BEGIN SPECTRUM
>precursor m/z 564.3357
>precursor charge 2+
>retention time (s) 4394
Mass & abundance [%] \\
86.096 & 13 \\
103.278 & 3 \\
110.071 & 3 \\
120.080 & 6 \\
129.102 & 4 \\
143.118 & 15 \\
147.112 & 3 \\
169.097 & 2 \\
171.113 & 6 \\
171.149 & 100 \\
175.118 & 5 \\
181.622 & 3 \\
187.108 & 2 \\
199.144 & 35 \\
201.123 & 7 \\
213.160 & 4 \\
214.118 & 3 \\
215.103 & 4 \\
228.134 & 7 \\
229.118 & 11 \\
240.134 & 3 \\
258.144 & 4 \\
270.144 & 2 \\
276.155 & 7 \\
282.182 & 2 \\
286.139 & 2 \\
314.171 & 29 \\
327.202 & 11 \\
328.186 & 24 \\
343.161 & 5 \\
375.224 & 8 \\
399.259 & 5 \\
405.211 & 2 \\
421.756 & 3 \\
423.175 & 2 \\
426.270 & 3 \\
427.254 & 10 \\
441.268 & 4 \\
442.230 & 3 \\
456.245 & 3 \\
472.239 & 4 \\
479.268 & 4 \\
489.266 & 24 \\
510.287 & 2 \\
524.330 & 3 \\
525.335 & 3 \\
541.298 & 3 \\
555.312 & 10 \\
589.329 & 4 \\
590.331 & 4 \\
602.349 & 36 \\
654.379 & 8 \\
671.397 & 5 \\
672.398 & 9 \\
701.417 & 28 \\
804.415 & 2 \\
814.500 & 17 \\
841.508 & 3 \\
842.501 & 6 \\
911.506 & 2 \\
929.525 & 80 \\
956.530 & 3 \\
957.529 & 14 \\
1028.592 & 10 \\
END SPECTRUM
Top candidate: VVDLVINVEK - 99%
PTMs: none
Formula: C51H90N12O16
Calculated mass: 1126.6598 Da
Intensity explained: 78%
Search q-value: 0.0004
Observed mass: 1126.657 Da
Termini: one end was not made by the enzyme
Order not fixed by the main ion series: none
Interpreted peaks: 147.112 -> y1 | 276.155 -> y2 | 375.224 -> y3 | 489.266 -> y4 | 602.349 -> y5 | 701.417 -> y6 | 814.500 -> y7 | 929.525 -> y8 | 1028.592 -> y9 | 199.144 -> b2 | 314.171 -> b3 | 427.254 -> b4 | 129.102 -> y1-18 | 258.144 -> y2-18 | 472.239 -> y4-17 | 911.506 -> y8-18 | 171.149 -> a2 | 399.259 -> a4 | 187.108 -> int(VD-28) | 201.123 -> int(DL-28) | 213.160 -> int(LV) | 214.118 -> int(NV) | 215.103 -> int(VD) | 228.134 -> int(IN) | 229.118 -> int(DL) | 327.202 -> int(VIN) | 328.186 -> int(VDL) | 343.161 -> int(NVE) | 426.270 -> int(VINV) | 441.268 -> int(DLVI) | 456.245 -> int(INVE) | 86.096 -> Imm-L/I

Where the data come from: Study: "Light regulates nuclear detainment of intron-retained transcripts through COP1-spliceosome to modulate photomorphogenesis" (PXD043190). The origin of the sample is Arabidopsis thaliana. Sample conditions: genotype: DCS2 overexpression (YFP tag); treatment: immunoprecipitation bait DCS2 (YFP tag). Digested with trypsin. The spectra come from Orbitrap Fusion, and fragmentation was by HCD.